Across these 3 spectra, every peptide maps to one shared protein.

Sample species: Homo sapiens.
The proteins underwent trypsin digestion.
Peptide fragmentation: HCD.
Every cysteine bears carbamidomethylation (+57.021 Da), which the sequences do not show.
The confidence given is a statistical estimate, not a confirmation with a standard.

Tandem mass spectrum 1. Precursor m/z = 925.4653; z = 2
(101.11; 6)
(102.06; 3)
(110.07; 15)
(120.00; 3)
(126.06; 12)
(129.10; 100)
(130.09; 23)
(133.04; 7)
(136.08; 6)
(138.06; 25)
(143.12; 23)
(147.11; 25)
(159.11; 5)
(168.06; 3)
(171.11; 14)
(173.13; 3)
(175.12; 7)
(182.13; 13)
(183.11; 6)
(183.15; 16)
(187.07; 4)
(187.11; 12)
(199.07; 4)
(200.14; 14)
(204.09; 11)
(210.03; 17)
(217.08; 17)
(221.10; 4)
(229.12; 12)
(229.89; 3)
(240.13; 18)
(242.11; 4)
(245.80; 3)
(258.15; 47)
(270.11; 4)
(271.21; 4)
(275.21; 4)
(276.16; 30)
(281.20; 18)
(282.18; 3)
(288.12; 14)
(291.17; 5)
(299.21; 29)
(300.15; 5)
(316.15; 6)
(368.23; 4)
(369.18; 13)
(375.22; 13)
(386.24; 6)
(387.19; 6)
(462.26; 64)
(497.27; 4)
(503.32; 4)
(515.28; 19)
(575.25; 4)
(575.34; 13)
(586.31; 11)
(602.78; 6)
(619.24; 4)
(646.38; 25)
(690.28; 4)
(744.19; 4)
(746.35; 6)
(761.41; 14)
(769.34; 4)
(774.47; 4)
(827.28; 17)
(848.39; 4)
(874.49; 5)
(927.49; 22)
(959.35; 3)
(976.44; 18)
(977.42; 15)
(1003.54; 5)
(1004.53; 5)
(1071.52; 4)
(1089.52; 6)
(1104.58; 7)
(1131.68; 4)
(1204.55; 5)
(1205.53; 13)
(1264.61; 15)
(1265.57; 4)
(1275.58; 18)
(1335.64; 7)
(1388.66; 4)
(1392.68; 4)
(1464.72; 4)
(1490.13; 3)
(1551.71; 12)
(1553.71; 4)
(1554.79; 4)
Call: KAVSEACTEIDAISVEK
Match confidence: 0.99
Fragment ions: 101.11 = a1, 102.06 = E immonium, 129.10 = y1-H2O, 130.09 = y1-NH3, 133.04 = C(cam) immonium, 143.12 = int. AV-CO, 147.11 = y1, 159.11 = int. VS-CO, 171.11 = int. AV, 182.13 = b2-H2O, 183.11 = b2-NH3, 187.07 = int. DA, 187.11 = int. VS, 199.07 = int. SE-H2O, 200.14 = b2, 217.08 = int. SE, 229.12 = int. ID, 258.15 = y2-H2O, 270.11 = int. SEA-H2O, 271.21 = a3, 276.16 = y2, 281.20 = b3-H2O, 282.18 = b3-NH3, 288.12 = int. SEA, 299.21 = b3, 300.15 = int. IDA, 316.15 = int. VSE, 368.23 = b4-H2O, 375.22 = y3, 386.24 = b4, 387.19 = int. AVSE, 462.26 = y4, 497.27 = b5-H2O, 515.28 = b5, 575.34 = y5, 586.31 = b6, 602.78 = b11(2+), 646.38 = y6, 746.35 = b7, 761.41 = y7, 874.49 = y8, 976.44 = b9, 1071.52 = b10-H2O, 1089.52 = b10, 1104.58 = y10, 1204.55 = b11, 1264.61 = y11, 1275.58 = b12, 1335.64 = y12, 1388.66 = b13, 1551.71 = y14

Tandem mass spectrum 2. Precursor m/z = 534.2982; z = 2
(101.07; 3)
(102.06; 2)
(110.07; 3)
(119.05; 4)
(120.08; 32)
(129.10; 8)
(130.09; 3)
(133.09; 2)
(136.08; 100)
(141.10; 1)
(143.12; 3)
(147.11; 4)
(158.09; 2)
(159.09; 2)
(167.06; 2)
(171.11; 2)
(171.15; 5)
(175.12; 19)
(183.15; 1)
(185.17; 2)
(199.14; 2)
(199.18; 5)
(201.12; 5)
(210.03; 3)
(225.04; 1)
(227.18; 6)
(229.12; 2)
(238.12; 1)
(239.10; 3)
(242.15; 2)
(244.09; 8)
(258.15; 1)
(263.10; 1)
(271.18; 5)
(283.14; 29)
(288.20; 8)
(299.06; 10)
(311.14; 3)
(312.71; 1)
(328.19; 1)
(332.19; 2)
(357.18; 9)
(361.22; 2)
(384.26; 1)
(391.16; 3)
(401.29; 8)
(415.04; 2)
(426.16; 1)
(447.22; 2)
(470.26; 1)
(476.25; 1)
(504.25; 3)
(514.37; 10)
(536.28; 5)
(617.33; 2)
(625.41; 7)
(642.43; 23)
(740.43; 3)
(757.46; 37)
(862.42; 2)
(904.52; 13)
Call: YFN[+0.9840]QLILR
Match confidence: 0.99
Fragment ions: 101.07 = Q immonium, 120.08 = F immonium, 136.08 = Y immonium, 158.09 = y1-NH3, 175.12 = y1, 199.18 = int. LI-CO, 227.18 = int. LI, 242.15 = int. QL, 244.09 = int. N[+0.9840]Q, 263.10 = int. FN[+0.9840], 271.18 = y2-NH3, 283.14 = a2, 288.20 = y2, 311.14 = b2, 357.18 = int. N[+0.9840]QL, 384.26 = y3-NH3, 391.16 = int. FN[+0.9840]Q, 401.29 = y3, 426.16 = b3, 470.26 = int. N[+0.9840]QLI, 504.25 = int. FN[+0.9840]QL, 514.37 = y4, 625.41 = y5-NH3, 642.43 = y5, 740.43 = y6-NH3, 757.46 = y6, 904.52 = y7

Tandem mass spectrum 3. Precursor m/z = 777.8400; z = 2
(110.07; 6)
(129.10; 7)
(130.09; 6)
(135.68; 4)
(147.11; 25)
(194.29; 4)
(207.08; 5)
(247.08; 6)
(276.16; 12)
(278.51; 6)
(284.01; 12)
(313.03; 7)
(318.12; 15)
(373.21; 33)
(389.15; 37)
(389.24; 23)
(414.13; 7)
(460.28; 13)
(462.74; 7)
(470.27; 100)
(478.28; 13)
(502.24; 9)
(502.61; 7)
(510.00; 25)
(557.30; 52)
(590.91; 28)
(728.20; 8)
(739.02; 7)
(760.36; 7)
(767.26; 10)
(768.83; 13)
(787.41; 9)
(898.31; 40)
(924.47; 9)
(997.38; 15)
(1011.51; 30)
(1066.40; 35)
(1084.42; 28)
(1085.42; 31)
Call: EGNNESHMVSPPEK
Match confidence: 0.90
Fragment ions: 110.07 = H immonium, 129.10 = y1-H2O, 130.09 = y1-NH3, 147.11 = y1, 276.16 = y2, 373.21 = y3, 462.74 = y8(2+), 470.27 = y4, 557.30 = y5, 787.41 = y7, 924.47 = y8, 1011.51 = y9

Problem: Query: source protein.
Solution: Coiled-coil domain-containing protein 40 (CCDC40, Q4G0X9).

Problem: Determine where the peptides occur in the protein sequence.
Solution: EGNNESHMVSPPEK (24-37), KAVSEACTEIDAISVEK (476-492), YFNQLILR (648-655).

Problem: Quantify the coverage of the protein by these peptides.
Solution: A total of 39 of 1142 residues (3%).